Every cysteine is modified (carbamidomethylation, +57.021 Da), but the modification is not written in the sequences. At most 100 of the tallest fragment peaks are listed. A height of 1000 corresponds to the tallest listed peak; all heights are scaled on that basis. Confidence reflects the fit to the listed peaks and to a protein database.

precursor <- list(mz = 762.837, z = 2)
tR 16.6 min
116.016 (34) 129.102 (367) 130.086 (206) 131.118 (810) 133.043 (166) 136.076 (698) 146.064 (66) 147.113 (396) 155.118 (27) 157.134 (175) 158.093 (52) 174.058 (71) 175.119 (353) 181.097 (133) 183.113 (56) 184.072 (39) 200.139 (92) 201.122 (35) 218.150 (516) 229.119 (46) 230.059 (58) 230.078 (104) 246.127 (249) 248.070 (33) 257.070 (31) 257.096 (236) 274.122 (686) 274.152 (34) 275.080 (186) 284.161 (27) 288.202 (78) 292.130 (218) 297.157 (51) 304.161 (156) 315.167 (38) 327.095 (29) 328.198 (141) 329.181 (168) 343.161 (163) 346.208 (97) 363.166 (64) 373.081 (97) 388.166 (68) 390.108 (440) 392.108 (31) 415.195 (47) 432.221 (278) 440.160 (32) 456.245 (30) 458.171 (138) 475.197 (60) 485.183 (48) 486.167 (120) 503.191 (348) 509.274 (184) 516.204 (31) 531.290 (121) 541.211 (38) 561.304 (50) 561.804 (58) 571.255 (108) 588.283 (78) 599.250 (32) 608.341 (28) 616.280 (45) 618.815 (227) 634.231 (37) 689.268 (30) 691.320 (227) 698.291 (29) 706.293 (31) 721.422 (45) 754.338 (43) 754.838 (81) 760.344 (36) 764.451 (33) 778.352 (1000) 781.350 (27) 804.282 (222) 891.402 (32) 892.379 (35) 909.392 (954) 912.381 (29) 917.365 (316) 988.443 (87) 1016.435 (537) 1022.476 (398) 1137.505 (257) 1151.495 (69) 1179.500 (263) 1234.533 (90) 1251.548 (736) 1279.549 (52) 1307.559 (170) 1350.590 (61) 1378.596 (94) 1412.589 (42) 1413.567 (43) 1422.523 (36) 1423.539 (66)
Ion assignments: 175.119 is y1 +R | 304.161 is y2 +E | 432.221 is y3 +Q | 531.290 is y4 +V | 691.320 is y5 +C | 778.352 is y6 +S | 909.392 is y7 +M | 1022.476 is y8 +L | 1137.505 is y9 +D | 1251.548 is y10 +N | 706.293 is y11^2 +C | 274.122 is b2 +LC | 388.166 is b3 +N | 503.191 is b4 +D | 616.280 is b5 +L | 158.093 is y1-NH3 | 415.195 is y3-NH3 | 760.344 is y6-H2O | 485.183 is b4-H2O | 486.167 is b4-NH3 | 599.250 is b5-NH3 | 246.127 is a2 | 475.197 is a4 | 588.283 is a5 | 343.161 is int NDL | 390.108 is int CND | 133.043 is imm C(cam)
First choice: LCNDLMSCVQER
Reliability: almost certain, 99%
Modified residues: only the fixed ones | Chemical formula: C59H101N19O22S3 | Share of listed intensity explained: 44% | Bond coverage: 11 of 11 | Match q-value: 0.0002 | Protein match: Protein kinase C and casein kinase substrate in neurons protein 1 (Pacsin1, Q61644) | Residues: 35-46 | Measured neutral mass: 1523.659 Da | Order not fixed by the main ion series: none

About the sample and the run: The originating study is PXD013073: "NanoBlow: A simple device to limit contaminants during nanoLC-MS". This sample is of Mus musculus origin. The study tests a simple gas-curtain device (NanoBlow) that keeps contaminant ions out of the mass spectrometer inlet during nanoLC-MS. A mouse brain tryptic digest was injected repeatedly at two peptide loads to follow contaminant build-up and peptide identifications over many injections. Whole mouse brain lysed in SDC, reduced/alkylated, trypsin digested, HLB-SPE cleanup; Easy-nLC 1000 with 7 cm C18-AQ column, 12 or 120 min gradients, Q Exactive positive mode, top-15 DDA HCD. Conditions of this sample: material: brain tryptic digest; dose: 500 ng peptide injected. Digest: trypsin. Setup: Q Exactive, HCD.